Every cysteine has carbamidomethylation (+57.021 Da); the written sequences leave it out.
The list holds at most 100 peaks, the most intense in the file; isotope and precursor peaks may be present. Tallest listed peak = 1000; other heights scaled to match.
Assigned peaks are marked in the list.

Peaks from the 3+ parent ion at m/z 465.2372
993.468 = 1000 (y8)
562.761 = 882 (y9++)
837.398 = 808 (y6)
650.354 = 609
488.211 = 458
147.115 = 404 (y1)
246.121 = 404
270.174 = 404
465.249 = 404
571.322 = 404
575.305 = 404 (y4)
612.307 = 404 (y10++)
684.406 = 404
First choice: GIVMGVDFHYQK - fairly high
Modifications: none | Molecular formula: C64H96N16O17S | Share of listed intensity explained: 56% | Cleavages seen: 6 of 11 | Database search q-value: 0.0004 | Measured neutral mass: 1392.690 Da | Order taken from the database: G1-I2, G5-V6, D7-F8, H9-Q11

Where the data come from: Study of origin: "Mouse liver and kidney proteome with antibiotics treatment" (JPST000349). Source species: Mus musculus. Liver and kidney membrane fractions (crude and plasma membrane), digested and analysed on a TripleTOF 5600 in information-dependent acquisition mode. Experimental condition: material: kidney. Proteins were subjected to digestion with trypsin. Instrument of acquisition: TripleTOF 5600.